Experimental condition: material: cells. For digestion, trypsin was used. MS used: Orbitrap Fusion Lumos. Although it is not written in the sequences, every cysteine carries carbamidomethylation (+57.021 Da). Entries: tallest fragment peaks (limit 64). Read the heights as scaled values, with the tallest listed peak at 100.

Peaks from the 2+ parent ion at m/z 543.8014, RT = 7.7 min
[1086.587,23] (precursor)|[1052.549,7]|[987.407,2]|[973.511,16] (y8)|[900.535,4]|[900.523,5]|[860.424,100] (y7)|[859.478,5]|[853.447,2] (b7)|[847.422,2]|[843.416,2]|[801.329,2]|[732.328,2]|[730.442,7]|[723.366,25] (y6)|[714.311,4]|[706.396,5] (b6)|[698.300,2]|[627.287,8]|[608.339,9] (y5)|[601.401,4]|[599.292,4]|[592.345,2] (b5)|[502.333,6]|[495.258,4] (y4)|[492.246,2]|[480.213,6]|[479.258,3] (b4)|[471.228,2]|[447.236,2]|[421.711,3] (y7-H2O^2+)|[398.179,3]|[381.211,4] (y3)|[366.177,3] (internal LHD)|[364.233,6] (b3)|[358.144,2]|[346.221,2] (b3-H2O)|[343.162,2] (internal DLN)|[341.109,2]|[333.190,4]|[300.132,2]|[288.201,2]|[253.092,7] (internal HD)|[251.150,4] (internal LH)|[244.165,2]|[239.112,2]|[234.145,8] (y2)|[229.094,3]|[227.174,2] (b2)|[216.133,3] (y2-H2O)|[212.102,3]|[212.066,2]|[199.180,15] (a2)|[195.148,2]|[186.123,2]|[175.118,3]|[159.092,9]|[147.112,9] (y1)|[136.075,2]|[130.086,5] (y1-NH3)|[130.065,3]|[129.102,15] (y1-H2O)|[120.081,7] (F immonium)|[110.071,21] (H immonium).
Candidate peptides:
* LLHDLNFSK, 0.99
PTMs: none
Chemical formula: C50H79N13O14
Monoisotopic mass: 1085.5869 Da
Intensity explained: 71%
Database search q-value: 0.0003
Measured neutral mass: 1085.588 Da
Order not fixed by the main ion series: none